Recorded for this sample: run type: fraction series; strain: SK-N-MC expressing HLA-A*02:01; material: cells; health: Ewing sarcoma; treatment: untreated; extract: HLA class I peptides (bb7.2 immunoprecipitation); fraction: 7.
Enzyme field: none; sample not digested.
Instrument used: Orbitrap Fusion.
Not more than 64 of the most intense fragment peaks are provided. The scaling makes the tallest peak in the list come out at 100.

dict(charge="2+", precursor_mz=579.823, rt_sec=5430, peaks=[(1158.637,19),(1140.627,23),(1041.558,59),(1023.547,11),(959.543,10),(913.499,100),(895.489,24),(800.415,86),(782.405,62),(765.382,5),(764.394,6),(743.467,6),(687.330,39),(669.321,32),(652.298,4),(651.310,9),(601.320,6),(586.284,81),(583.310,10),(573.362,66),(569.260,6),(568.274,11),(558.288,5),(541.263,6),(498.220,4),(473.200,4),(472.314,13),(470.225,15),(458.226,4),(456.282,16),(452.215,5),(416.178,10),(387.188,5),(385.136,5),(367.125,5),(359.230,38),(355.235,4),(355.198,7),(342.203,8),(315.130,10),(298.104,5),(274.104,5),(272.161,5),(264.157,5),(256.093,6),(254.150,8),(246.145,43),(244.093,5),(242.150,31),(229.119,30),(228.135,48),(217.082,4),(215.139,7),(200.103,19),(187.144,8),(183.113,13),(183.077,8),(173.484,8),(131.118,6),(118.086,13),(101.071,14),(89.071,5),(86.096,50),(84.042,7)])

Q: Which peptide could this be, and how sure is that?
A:
  AQDTGLTILQV: secure, 99%

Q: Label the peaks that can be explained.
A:
- imm(L/I), 86.096
- imm(Q), 101.071
- y_1, 118.086
- b_2-NH3, 183.077
- int(LT-CO), 187.144
- b_2, 200.103
- int(LT), 215.139
- int(DT), 217.082
- y_2-H2O, 228.135
- y_2-NH3, 229.119
- int(LQ), 242.150
- int(QD), 244.093
- y_2, 246.145
- int(TGL-H2O), 254.150
- int(DTG-H2O), 256.093
- int(TGL), 272.161
- int(DTG), 274.104
- b_3-NH3, 298.104
- b_3, 315.130
- y_3-NH3, 342.203
- int(ILQ), 355.235
- y_3, 359.230
- int(DTGL), 387.188
- b_4, 416.178
- int(TILQ), 456.282
- y_4, 472.314
- b_5, 473.200
- a_6, 558.288
- b_6-H2O, 568.274
- b_6-NH3, 569.260
- y_5, 573.362
- b_6, 586.284
- b_7-H2O, 669.321
- b_7, 687.330
- y_7, 743.467
- b_8-H2O, 782.405
- b_8, 800.415
- b_9-H2O, 895.489
- b_9, 913.499
- y_9, 959.543
- b_10-H2O, 1023.547
- b_10, 1041.558
- prec, 1158.637

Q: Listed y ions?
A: y1, y2, y3, y4, y5, y7 and y9.

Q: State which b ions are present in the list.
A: b2, b3, b4, b5, b6, b7, b8, b9 and b10.

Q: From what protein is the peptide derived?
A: Putative homeobox protein Meis3-like 1 (MEIS3P1, A6NDR6), residues 198 to 208; the same sequence is also encoded elsewhere (other genes: 3).

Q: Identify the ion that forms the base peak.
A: The ion observed at m/z 913.499 is b_9. It represents the first 9 residues (AQDTGLTIL), charge 1+.